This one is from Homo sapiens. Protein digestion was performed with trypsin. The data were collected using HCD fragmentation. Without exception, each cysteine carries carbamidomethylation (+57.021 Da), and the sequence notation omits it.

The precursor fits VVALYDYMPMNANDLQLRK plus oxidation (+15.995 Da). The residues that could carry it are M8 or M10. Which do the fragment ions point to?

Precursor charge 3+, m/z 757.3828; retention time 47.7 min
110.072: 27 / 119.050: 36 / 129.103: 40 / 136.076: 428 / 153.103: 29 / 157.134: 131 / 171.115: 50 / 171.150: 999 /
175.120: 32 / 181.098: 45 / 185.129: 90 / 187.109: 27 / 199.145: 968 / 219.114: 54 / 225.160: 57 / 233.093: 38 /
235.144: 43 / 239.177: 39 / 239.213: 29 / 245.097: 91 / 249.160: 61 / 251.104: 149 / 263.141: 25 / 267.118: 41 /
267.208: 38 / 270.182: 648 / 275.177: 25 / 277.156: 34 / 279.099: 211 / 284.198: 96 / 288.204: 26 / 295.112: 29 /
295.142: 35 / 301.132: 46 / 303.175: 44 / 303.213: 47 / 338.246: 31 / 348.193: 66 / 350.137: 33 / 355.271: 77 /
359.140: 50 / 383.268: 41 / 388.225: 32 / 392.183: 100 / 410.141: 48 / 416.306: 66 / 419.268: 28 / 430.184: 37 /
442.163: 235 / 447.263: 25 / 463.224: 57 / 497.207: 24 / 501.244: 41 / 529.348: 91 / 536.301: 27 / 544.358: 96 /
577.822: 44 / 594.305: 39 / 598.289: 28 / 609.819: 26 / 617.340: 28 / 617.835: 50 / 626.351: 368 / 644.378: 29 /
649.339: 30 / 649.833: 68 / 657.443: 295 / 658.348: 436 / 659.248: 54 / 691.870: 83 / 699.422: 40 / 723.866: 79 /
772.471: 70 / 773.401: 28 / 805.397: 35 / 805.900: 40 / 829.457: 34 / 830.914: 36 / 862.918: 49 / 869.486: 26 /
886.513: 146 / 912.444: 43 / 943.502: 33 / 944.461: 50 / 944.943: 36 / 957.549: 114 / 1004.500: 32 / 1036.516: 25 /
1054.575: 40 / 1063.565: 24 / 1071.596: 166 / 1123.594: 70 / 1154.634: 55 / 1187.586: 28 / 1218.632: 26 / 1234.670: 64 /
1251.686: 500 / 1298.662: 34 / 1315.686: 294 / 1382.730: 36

The site that agrees with y10++ at 609.819, y11++ at 658.348 and y11 at 1315.686 is M10 and not M8. The modification is located at M10, i.e. VVALYDYMPM(ox)NANDLQLRK.

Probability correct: 0.99
Explained peaks: 171.150 = a2, 199.145 = b2, 270.182 = b3, 1251.686 = y11-CH4SO, 658.348 = y11++, 136.076 = imm. Y, 626.351 = y11-CH4SO++, 657.443 = y5, 1315.686 = y11, 442.163 = int YDY, 279.099 = int YD, 1071.596 = y9, 251.104 = int YD-CO, 886.513 = y7, 157.134 = int AL-CO, 957.549 = y8, 392.183 = int LYD, 544.358 = y4, 284.198 = int VAL, 245.097 = int PM(ox), 185.129 = int AL, 691.870 = y12-CH4SO++, 723.866 = y12++, 355.271 = a4, 772.471 = y6, 649.833 = y11-NH3++, 348.193 = int ALY, 249.160 = int LY-CO, 463.224 = int ALYD, 1154.634 = y10-CH4SO, 659.248 = int PM(ox)NAND, 171.115 = int VA, 359.140 = int PM(ox)N, 862.918 = y14++, 410.141 = int DYM, 303.213 = y2, 577.822 = y10-CH4SO++, 383.268 = b4, 267.118 = int YM-CO, 129.103 = y1-H2O, 805.900 = y13++ iso1, 1054.575 = y9-NH3, 830.914 = y14-CH4SO++, 1382.730 = y12-CH4SO, 805.397 = y13++, 277.156 = int LY, 1298.662 = y11-NH3, 649.339 = y11-H2O++, 295.112 = int YM, 773.401 = y13-CH4SO++, 536.301 = y9++, 869.486 = y7-NH3, 609.819 = y10++, 1218.632 = y10, 447.263 = int VALY